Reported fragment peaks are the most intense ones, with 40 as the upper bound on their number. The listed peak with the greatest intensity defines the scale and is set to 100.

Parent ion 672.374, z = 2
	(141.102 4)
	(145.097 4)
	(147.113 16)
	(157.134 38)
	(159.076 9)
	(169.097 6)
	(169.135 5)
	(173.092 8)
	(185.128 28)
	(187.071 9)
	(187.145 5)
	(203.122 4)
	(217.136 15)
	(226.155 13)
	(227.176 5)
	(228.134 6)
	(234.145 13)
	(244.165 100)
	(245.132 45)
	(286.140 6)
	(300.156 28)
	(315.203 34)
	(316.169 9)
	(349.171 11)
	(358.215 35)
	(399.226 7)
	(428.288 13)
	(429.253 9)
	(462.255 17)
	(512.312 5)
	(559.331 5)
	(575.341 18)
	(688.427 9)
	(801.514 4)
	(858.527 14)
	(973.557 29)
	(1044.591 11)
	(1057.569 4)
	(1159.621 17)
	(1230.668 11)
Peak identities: y1 147.113 | y2 234.145 | y3 349.171 | y4 462.255 | y5 575.341 | y6 688.427 | y7 801.514 | y8 858.527 | y9 973.557 | y10 1044.591 | y11 1159.621 | y12 1230.668 | b2 185.128 | b3 300.156 | a2 157.134 | int. AD-CO 159.076 | int. AD 187.071 | int. LL 227.176 | int. N[Deamidated]GL 286.140 | int. N[Deamidated]GLL 399.226
Possible sequences:
1) IADAN[Deamidated]GLLLLDSK, probability 0.99
Modifications: deamidation on N5
Theoretical neutral mass: 1342.7344 Da
Explained intensity: 48%
Backbone bonds with an ion: 12 of 12
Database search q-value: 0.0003
Species: Cupriavidus metallidurans
Residues the ladder does not order: none

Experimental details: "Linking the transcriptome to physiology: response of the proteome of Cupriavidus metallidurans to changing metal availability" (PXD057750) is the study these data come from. Sample origin: Cupriavidus metallidurans CH34. Cupriavidus metallidurans CH34 and its plasmid-free derivative AE104 were challenged with a toxic metal mix or starved of metals with EDTA and compared with untreated controls. Label-free bottom-up proteomics measured the proteome changes after 3 hours (1.5 cell duplications), in soluble and membrane fractions. Sample details: medium: Tris-buffered mineral salt medium with sodium gluconate. Enzymatic digestion was performed using trypsin. Mass spectrometer Orbitrap Exploris 480, fragmentation HCD.